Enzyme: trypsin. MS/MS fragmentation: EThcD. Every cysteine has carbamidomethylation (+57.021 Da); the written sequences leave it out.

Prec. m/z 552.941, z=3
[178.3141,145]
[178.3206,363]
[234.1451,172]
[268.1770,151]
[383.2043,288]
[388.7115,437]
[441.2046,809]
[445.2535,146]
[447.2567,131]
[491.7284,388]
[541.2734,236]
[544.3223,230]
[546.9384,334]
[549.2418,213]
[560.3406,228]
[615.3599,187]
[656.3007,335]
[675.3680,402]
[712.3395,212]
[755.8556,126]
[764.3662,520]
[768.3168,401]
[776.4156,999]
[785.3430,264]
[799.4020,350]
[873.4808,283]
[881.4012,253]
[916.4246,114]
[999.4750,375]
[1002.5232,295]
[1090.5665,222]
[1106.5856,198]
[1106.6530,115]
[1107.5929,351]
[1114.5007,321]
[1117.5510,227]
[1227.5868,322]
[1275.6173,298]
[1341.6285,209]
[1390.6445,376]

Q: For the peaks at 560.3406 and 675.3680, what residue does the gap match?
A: A residue mass of 115.0269, that of aspartate (D), matches the observed gap of 115.0274.

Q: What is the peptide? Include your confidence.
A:
#1 IHDASDEITDINVSK (0.99)

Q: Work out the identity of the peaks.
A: 234.1451: y2; 268.1770: c2; 383.2043: c3; 388.7115: y7 2+; 441.2046: b8 2+; 445.2535: y8 2+; 447.2567: y4; 491.7284: b9 2+; 541.2734: c5; 544.3223: z5; 546.9384: p-H2O 3+; 549.2418: b10 2+; 560.3406: y5; 656.3007: c6; 675.3680: y6; 712.3395: b13 2+; 755.8556: b14 2+; 764.3662: c14 2+; 768.3168: b7; 776.4156: y7; 785.3430: c7; 873.4808: z8; 881.4012: b8; 999.4750: c9; 1002.5232: z9; 1114.5007: c10; 1117.5510: z10; 1227.5868: c11; 1275.6173: z12; 1341.6285: c12; 1390.6445: z13

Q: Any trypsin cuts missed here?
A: None were missed.

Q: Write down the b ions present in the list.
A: b7, b8, b9, b10, b13 and b14.

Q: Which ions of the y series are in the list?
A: y2, y4, y5, y6, y7 and y8.

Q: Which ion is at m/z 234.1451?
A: Peak at m/z 234.1451, assigned y2: the last 2 residues (SK), charge 1+.